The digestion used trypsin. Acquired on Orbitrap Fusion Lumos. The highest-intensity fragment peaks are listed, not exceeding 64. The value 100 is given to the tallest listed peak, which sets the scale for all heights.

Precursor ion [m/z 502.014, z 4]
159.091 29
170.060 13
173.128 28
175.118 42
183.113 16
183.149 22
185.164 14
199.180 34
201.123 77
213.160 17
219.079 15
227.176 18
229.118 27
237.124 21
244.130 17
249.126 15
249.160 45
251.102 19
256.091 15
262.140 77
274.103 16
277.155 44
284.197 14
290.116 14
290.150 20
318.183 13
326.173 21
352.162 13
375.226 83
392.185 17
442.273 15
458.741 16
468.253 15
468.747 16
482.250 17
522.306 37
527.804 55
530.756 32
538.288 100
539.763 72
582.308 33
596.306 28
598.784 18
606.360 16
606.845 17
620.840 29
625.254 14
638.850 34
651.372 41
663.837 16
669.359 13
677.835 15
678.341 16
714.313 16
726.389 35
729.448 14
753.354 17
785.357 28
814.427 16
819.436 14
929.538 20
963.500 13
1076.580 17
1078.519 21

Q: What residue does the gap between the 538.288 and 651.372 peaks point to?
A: Peak-to-peak difference 113.084; matches leucine or isoleucine (L/I), residue mass 113.084.

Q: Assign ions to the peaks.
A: [(262.14, "y2 +N(deam)K"), (375.23, "y3 +L"), (538.29, "y4 +Y"), (651.37, "y5 +L"), (814.43, "y6 +Y"), (274.10, "b3 +DGT"), (625.25, "b6 +VHD"), (753.35, "b7 +K"), (963.50, "b9 +PL"), (482.25, "b9^2"), (1078.52, "b10 +D"), (539.76, "b10^2"), (596.31, "b11^2 +I"), (677.84, "b12^2 +Y"), (244.13, "y2-H2O"), (256.09, "b3-H2O"), (530.76, "b10-H2O^2"), (326.17, "internal PLD"), (352.16, "internal VHD"), (392.19, "internal DIY"), (678.34, "b12^2 M+1")]

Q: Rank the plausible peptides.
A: DGTVHDKPLDIYLYLN(deam)K - 0.98

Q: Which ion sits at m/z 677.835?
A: The peak at m/z 677.835 belongs to b12^2, i.e. the first 12 residues (DGTVHDKPLDIY), charge 2+.